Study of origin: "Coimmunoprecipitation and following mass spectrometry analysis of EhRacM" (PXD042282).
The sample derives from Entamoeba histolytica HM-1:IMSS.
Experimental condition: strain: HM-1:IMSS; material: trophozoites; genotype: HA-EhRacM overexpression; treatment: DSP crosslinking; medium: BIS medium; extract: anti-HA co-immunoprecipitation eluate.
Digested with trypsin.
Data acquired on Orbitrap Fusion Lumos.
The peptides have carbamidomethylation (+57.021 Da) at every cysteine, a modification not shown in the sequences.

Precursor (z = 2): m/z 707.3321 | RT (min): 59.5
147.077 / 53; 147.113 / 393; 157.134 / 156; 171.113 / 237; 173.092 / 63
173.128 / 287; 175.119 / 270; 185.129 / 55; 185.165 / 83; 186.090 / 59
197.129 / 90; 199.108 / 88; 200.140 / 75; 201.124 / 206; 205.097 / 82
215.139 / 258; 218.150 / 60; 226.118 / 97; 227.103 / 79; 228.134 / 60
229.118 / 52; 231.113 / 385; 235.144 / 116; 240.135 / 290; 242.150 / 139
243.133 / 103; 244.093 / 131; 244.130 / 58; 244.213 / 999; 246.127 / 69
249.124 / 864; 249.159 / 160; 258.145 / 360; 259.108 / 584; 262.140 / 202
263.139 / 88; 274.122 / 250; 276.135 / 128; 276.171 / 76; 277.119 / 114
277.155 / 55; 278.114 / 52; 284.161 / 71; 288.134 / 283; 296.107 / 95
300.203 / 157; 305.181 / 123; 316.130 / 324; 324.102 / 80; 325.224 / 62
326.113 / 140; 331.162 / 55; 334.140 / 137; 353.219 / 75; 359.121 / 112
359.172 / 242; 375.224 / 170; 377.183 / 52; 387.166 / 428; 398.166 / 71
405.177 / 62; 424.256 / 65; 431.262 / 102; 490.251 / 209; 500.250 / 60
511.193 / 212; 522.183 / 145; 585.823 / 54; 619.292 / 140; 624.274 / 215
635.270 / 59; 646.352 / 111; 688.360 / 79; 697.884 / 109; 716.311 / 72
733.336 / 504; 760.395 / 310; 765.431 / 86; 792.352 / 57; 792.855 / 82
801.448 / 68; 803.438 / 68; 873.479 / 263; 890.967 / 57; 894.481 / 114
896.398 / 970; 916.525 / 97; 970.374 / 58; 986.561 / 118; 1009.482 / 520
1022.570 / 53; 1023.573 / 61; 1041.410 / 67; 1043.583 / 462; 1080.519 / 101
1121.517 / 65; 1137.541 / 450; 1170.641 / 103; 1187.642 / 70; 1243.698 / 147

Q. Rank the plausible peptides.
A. EFGALYNEDLDK
Match confidence: confident

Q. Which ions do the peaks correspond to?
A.
- y_7, 896.398
- a_2, 249.124
- b_2-H2O, 259.108
- y_8, 1009.482
- y_6, 733.336
- y_10, 1137.541
- b_4-H2O, 387.166
- y_1, 147.113
- b_3-H2O, 316.130
- y_4, 490.251
- y_2, 262.140
- y_3, 375.224
- YNED internal, 522.183
- y_5, 619.292
- GAL internal, 242.150
- b_3, 334.140
- FGA internal, 276.135
- b_2, 277.119
- NED internal, 359.121
- y_9, 1080.519
- y_6-NH3, 716.311
- b_4, 405.177
- b_5-H2O, 500.250
- y_2-H2O, 244.130
- a_4, 377.183

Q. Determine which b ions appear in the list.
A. b2, b3 and b4.